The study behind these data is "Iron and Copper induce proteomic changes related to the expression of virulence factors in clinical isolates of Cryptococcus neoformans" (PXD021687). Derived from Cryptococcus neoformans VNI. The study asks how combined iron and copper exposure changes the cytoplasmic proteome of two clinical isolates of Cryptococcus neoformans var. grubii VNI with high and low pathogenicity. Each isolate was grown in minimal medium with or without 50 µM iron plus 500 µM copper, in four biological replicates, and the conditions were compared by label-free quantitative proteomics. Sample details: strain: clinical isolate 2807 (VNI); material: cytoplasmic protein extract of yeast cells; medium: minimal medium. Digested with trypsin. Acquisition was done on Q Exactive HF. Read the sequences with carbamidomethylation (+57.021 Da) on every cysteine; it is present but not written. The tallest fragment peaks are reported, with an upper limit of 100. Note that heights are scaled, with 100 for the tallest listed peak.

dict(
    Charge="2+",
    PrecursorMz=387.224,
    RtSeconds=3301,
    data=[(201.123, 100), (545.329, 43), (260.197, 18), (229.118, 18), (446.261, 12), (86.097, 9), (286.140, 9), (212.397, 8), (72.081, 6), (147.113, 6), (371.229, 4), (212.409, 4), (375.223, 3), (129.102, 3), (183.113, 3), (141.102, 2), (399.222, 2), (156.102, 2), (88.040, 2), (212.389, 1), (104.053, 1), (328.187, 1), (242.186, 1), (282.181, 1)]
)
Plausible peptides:
1. DIVADIK - very high
PTMs: none
Formula: C34H60N8O12
Monoisotopic mass: 772.4331 Da
Explained intensity: 91%
Bond coverage: 5 of 6
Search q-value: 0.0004
Protein match: alcohol dehydrogenase (CNAG_07745, J9VTL4)
Protein positions: 300-306
Annotated peaks: 72.081 = Imm-V | 86.097 = Imm-L/I | 88.040 = a_1 | 129.102 = y_1-18 | 147.113 = y_1 | 201.123 = a_2 | 229.118 = b_2 | 242.186 = y_2-18 | 260.197 = y_2 | 286.140 = internal-VAD | 328.187 = b_3 | 371.229 = a_4 | 375.223 = y_3 | 399.222 = b_4 | 446.261 = y_4 | 545.329 = y_5